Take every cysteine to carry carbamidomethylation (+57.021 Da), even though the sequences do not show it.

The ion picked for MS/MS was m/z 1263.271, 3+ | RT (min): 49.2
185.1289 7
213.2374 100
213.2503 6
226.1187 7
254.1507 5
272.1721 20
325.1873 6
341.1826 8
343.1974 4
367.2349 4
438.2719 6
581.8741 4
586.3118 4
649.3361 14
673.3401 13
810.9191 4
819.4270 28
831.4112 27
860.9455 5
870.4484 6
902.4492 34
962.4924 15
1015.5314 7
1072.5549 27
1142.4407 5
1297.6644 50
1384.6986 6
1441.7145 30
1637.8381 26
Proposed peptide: ALASIYSPDHSSNNFSSSPSTPVGSPQGLAGTSQWPR (very likely, 90%)
Elemental formula: C164H247N47O57 | Intensity explained: 70% | Source protein: Transcription factor E2-alpha (TCF3, P15923) | Position in protein: 335-371 | Taxon: Homo sapiens | Neutral mass: 3786.791 Da | Stretches of unproven order: A1-L2, A3-S4, I5-T21, P22-V23, P26-Q27, G31-T32, Q34-W35, P36-R37
Matched peaks: 272.1721 y2, 586.3118 y4, 673.3401 y5, 831.4112 y7, 902.4492 y8, 1015.5314 y9, 1072.5549 y10, 1297.6644 y12, 649.3361 y12^2+, 1384.6986 y13, 1441.7145 y14, 1637.8381 y16, 819.4270 y16^2+, 185.1289 b2, 343.1974 b4, 860.9455 y17-H2O^2+, 325.1873 b4-H2O, 438.2719 b5-H2O, 226.1187 internal-PQ, 254.1507 internal-PVG, 341.1826 internal-PVGS

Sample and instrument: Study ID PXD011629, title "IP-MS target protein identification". Protein cleavage by trypsin. Fragmentation type: HCD.